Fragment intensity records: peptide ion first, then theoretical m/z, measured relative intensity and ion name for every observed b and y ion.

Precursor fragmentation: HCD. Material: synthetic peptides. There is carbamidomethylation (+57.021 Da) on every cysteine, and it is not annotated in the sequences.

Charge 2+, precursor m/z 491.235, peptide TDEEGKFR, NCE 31
175.1190, 24 y1;
217.0819, 93 b2;
254.1555, 3 y4++;
318.6768, 5 y5++;
322.1874, 26 y2;
346.1245, 29 b3;
383.1981, 52 y6++;
440.7116, 72 y7++;
450.2823, 8 y3;
475.1671, 5 b4;
507.3038, 96 y4;
636.3464, 82 y5;
765.3890, 100 y6;
807.3519, 3 b7;
880.4159, 35 y7

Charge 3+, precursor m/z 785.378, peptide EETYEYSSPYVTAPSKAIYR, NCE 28
175.1190, 2 y1;
259.0925, 23 b2;
338.1823, 1 y2;
360.1401, 14 b3;
417.7452, 6 y7++;
503.7876, 4 y9++;
522.3035, 2 y4;
523.2035, 4 b4;
553.3218, 6 y10++;
683.3799, 61 y12++;
726.8959, 36 y13++;
770.4119, 64 y14++;
834.4832, 48 y7;
851.9436, 100 y15++;
905.5203, 19 y8;
916.4649, 81 y16++;
997.9965, 30 y17++;
1006.5680, 43 y9;
1048.5204, 19 y18++;
1105.6365, 9 y10;
1268.6997, 2 y11;
1365.7526, 14 y12

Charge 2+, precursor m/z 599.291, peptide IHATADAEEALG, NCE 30
189.1234, 38 y2;
251.1503, 6 b2;
260.1605, 5 y3;
305.1532, 1 b6++;
322.1874, 6 b3;
340.6718, 7 b7++;
389.2031, 2 y4;
405.1931, 33 b8++;
423.2350, 4 b4;
469.7143, 76 b9++;
494.2722, 6 b5;
505.2329, 17 b10++;
609.2991, 17 b6;
680.3362, 34 b7;
809.3788, 54 b8;
938.4214, 62 b9;
1009.4585, 100 b10